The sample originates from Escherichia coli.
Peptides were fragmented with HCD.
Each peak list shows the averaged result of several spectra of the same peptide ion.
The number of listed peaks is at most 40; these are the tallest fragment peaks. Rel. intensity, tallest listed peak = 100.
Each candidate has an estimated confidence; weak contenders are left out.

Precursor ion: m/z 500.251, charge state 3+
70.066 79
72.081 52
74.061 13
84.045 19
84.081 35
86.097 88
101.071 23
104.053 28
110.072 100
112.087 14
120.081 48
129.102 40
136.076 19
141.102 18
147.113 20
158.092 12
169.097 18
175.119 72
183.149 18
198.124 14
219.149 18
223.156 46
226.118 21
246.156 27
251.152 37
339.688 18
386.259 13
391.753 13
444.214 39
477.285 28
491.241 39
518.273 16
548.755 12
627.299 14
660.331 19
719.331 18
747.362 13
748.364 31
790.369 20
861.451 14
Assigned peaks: 175.119 y1+ +R; 246.156 y2+ +A; 339.688 y5++ +RFE; 491.241 y8++ +TSD; 548.755 y9++ +N[Deamidated]; 518.273 b4+; 627.299 b10++; 158.092 y1-NH3+; 219.149 a2+; 72.081 Imm-V; 74.061 Imm-T; 84.045 Imm-E-H2O; 112.087 Imm-R-NH3; 120.081 Imm-F
Peptide matches:
1) FVRN[Deamidated]TSDRFEAR 0.90
PTMs: deamidation on N4
Chemical formula: C64H99N21O21
Calculated monoisotopic mass: 1497.7324 Da
Explained intensity: 32%
From protein: Phosphoribosylformylglycinamidine synthase (purL, P15254)
Position in protein: 1157-1168
Species: Escherichia coli
Order taken from the database: F1-R3, T5-D7, R8-E10